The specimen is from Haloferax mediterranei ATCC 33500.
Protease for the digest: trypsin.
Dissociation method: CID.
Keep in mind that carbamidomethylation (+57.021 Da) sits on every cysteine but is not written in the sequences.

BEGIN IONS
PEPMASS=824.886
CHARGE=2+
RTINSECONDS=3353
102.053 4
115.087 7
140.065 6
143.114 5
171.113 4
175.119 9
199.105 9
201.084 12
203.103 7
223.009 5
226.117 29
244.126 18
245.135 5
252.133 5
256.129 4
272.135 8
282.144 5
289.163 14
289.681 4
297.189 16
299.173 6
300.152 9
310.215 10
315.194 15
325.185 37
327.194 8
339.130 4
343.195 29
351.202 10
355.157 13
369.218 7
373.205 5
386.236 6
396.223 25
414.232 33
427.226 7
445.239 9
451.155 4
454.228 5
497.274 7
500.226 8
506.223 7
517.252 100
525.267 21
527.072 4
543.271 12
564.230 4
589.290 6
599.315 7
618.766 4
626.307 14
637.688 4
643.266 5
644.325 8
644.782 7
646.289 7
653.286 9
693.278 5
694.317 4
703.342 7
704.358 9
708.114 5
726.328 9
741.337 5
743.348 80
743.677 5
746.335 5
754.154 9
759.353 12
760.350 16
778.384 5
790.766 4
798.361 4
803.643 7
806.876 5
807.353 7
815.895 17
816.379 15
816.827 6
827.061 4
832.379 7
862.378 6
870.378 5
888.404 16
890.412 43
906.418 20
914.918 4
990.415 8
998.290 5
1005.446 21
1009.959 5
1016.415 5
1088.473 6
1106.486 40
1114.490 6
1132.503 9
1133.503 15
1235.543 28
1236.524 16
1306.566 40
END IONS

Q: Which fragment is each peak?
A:
  517.252 y4
  743.348 y6
  890.412 y7
  1106.486 y9
  1306.566 y11
  325.185 b4-H2O
  414.232 b5
  226.117 b3-H2O
  343.195 b4
  1235.543 y10
  396.223 b5-H2O
  1005.446 y8
  525.267 b6-H2O
  906.418 b9
  244.126 b3
  815.895 prec-H2O^2+
  888.404 b9-H2O
  816.379 prec-NH3^2+
  289.163 y2
  626.307 b7-H2O
  759.353 b8
  201.084 internal-AE
  543.271 b6
  1132.503 b11
  300.152 internal-VAE
  175.119 y1
  726.328 y6-NH3
  644.325 b7
  500.226 y4-NH3
  272.135 y2-NH3
  644.782 y11-H2O^2+
  646.289 y5
  115.087 a2
  386.236 a5
  1088.473 y9-H2O
  1114.490 b11-H2O
  741.337 b8-H2O
  282.144 internal-VAE-H2O
  171.113 internal-VA
  102.053 imm. E
  694.317 y12-H2O^2+

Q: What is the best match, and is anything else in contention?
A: AATVAETDFPEPMNR, probability 0.99

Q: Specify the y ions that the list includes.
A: y1, y2, y4, y5, y6, y7, y8, y9, y10 and y11.

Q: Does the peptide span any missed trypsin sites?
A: The peptide contains none.

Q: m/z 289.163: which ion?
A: m/z 289.163 is due to y2, that is, the last 2 residues (NR), charge 1+.